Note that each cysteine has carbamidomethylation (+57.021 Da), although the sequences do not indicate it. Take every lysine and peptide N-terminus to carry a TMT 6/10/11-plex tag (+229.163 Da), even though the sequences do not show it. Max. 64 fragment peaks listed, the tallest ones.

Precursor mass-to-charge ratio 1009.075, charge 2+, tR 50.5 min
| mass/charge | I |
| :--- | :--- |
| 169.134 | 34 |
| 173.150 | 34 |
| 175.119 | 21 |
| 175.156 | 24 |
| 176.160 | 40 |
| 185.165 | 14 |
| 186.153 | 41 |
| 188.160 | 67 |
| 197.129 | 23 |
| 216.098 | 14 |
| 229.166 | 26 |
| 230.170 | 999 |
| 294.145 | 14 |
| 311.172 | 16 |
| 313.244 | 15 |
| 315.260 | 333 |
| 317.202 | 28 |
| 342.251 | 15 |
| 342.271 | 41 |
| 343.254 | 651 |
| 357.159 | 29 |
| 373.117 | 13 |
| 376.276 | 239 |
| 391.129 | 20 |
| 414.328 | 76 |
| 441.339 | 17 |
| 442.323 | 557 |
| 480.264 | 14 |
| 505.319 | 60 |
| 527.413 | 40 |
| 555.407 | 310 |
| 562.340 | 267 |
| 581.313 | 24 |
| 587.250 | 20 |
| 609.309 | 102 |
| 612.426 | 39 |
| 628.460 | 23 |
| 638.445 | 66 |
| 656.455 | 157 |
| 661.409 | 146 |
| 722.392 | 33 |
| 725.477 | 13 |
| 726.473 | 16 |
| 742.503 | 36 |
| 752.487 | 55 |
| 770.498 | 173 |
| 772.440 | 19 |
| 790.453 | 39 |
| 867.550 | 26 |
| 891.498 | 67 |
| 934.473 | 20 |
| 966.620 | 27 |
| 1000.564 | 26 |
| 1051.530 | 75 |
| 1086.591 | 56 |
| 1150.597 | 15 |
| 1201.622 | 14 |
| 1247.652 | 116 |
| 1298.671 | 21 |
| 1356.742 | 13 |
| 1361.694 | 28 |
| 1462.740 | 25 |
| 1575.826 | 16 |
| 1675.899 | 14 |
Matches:
- IVLTNPVCTEVGEK | near certain
PTMs: only the fixed ones
Molecular formula: C83[13C]8H155N19[15N]2O27S
Monoisotopic mass: 2016.1331 Da
Explained intensity: 86%
Observed mass: 2016.135 Da
Residues the ladder does not order: none
Fragment matches: PV-CO internal = 169.134; PV internal = 197.129; TN internal = 216.098; whole tag = 230.170; NPV internal = 311.172; a1 = 315.260; b1 = 343.254; PVC internal = 357.159; CTE-H2O internal = 373.117; y1 = 376.276; CTE internal = 391.129; a2 = 414.328; b2 = 442.323; y2 = 505.319; a3 = 527.413; b3 = 555.407; y3 = 562.340; PVCTE internal = 587.250; a4 = 628.460; b4-H2O = 638.445; b4 = 656.455; y4 = 661.409; a5 = 742.503; b5-H2O = 752.487; b5 = 770.498; y5-H2O = 772.440; y5 = 790.453; b6 = 867.550; y6 = 891.498; b7 = 966.620; parent-NH3^2 = 1000.564; y7 = 1051.530; y8 = 1150.597; y9 = 1247.652; b10 = 1356.742; y10 = 1361.694; y11 = 1462.740; y12 = 1575.826

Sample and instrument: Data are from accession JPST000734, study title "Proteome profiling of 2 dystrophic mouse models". The sample originates from Mus musculus. Sample details: strain: C57BL/6 background; material: tibialis anterior muscle; health: mixed: healthy and Duchenne muscular dystrophy models; time: 16 weeks of age; multiplexed genotypes: wild type, mdx, mdx52 (3 mice each); fraction: IEF fraction 61. Proteolysis was carried out with trypsin. Fragmentation: HCD; instrument: Q Exactive.